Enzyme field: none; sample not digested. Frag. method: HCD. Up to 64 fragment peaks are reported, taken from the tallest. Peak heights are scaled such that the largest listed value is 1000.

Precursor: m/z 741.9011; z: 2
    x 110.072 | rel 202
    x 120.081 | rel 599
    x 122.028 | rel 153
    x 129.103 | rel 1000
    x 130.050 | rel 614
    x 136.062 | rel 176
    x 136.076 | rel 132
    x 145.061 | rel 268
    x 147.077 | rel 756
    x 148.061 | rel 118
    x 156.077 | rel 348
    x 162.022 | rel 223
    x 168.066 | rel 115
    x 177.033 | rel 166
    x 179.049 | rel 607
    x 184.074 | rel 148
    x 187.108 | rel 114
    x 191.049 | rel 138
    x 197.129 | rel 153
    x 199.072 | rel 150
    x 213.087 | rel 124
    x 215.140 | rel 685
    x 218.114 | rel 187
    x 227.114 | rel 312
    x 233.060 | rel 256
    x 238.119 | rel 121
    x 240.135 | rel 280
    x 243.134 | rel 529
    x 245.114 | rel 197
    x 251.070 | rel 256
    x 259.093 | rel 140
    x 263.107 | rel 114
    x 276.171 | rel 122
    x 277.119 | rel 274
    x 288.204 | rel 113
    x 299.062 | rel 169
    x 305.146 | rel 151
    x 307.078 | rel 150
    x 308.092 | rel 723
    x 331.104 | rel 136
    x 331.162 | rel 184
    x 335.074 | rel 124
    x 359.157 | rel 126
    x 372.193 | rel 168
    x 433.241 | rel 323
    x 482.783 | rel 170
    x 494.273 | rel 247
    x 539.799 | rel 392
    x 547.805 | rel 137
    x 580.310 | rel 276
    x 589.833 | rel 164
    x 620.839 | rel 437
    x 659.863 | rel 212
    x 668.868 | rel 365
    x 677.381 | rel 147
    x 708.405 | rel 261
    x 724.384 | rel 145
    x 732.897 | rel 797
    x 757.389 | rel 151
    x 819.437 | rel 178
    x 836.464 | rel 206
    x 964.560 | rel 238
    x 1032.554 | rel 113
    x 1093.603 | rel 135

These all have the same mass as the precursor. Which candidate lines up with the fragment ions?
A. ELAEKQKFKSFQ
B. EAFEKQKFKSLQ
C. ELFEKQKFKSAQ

C, peptide ELFEKQKFKSAQ. Matched b and y ion counts: 5 for A, 3 for B and 15 for C.

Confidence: secure
Assignments: 120.08 -> imm(F), 130.05 -> y1-NH3, 147.08 -> y1, 215.14 -> a2, 218.11 -> y2, 243.13 -> b2, 276.17 -> internal-KF, 277.12 -> internal-FE, 305.15 -> y3, 372.19 -> b3-H2O, 433.24 -> y4, 482.78 -> y8 2+, 580.31 -> y5, 589.83 -> b9 2+, 620.84 -> y10 2+, 659.86 -> b11-H2O 2+, 668.87 -> b11 2+, 677.38 -> y11 2+, 708.41 -> y6, 732.90 -> prec-H2O 2+, 757.39 -> b6-H2O, 819.44 -> y7-NH3, 836.46 -> y7, 964.56 -> y8, 1032.55 -> b8-H2O, 1093.60 -> y9